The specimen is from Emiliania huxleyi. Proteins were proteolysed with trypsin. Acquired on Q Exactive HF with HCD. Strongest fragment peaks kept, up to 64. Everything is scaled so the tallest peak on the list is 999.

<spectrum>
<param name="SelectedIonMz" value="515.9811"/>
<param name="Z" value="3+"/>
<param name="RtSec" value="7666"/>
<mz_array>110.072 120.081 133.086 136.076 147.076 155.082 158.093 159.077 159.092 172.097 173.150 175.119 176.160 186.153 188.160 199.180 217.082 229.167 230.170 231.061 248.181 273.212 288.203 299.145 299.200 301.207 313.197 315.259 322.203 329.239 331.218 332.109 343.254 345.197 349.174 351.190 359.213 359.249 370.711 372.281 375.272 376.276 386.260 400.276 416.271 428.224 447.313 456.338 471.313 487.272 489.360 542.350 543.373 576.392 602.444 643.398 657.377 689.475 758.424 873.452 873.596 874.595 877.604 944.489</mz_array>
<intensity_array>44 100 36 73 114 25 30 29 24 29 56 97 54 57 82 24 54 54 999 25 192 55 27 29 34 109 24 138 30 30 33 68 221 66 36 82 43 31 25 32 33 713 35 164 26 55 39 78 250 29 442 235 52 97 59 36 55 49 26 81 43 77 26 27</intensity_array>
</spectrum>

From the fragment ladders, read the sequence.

Precursor m/z 515.9811, charge 3+, neutral mass 1544.921 Da.

The y ions, taken from the C-terminus, build up from water plus a proton (19.018):
y1 376.276: +357.258 = K(+229.16)
y2 489.360: +113.084 = L/I
y3 602.444: +113.084 = L/I
End of the y ladder to MH+: 943.48 = a gap, not read here

b ions: N-terminus first, starting mass one proton (1.007):
b1 301.207: +300.200 = A with the terminal +229.16
b2 400.276: +99.069 = V
b3 471.313: +71.037 = A
b4 542.350: +71.037 = A
b5 643.398: +101.048 = T
b6 758.424: +115.026 = D
b7 873.452: +115.028 = D
b8 944.489: +71.037 = A
Subtract the last b ion from the whole peptide (MH+, less water): 583.43 = a gap, not read here

(tmt)-AVAATDDALLK(tmt), calculated mass 1544.918 Da, is the peptide that was matched. Note that the steps do not separate L from I.

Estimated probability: 0.99
Fragment assignments: tag ion at 230.170; a1 at 273.212; b1 at 301.207; internal-TDD at 332.109; y8 3+ at 359.213; y1-NH3 at 359.249; a2 at 372.281; y1 at 376.276; b2 at 400.276; b3 at 471.313; y2 at 489.360; b4 at 542.350; y3 at 602.444; b5 at 643.398; b6 at 758.424; b7 at 873.452; b8 at 944.489